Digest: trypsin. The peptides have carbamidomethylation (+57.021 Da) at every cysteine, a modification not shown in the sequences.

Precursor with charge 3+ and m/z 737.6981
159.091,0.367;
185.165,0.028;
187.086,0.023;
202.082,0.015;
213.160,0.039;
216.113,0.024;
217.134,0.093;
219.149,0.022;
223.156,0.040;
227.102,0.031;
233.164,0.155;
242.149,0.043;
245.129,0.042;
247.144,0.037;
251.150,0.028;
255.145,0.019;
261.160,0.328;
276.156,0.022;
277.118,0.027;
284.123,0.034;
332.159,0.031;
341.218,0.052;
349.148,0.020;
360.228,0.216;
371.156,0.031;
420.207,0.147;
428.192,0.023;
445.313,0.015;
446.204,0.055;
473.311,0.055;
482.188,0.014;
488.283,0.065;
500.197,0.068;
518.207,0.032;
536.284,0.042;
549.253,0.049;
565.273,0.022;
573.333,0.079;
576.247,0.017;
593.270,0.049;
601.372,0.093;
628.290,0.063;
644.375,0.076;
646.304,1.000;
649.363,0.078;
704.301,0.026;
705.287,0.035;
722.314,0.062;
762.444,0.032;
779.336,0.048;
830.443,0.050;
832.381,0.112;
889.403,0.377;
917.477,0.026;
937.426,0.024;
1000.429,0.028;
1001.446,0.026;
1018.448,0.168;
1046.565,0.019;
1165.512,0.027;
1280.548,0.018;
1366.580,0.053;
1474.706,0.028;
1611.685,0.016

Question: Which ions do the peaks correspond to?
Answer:
- 159.091: immonium W
- 185.165: int VL-CO
- 202.082: int SN
- 213.160: int VL
- 217.134: int PF-CO
- 219.149: int FV-CO
- 227.102: int PE
- 233.164: a2
- 242.149: int LQ
- 245.129: int PF
- 247.144: int FV
- 261.160: b2
- 276.156: y2
- 277.118: int FE
- 284.123: int PEG
- 332.159: int PFS
- 341.218: int VLQ
- 349.148: int FSN
- 360.228: b3
- 371.156: int PEGS
- 420.207: y4
- 445.313: a4
- 446.204: int PFSN
- 473.311: b4
- 488.283: int FVLQ
- 500.197: int PEGSE
- 549.253: y5
- 593.270: int PFSNF
- 601.372: b5
- 628.290: y6-H2O
- 646.304: y6
- 722.314: int PFSNFE
- 832.381: y7
- 889.403: y8
- 1000.429: y9-H2O
- 1018.448: y9
- 1046.565: b9
- 1165.512: y10
- 1366.580: y12

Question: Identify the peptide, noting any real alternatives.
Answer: IFVLQPFSNFEGWPEGSEK
Estimated confidence: 0.99
Likely co-fragmented peptide: HIADVIIPDFDHTPICWSWASTIPR, 4+, precursor 737.62. Ions: b2 251.150, b5 536.284, y5 573.333, y6 644.375, b6 649.363, b7 762.444, y8 917.477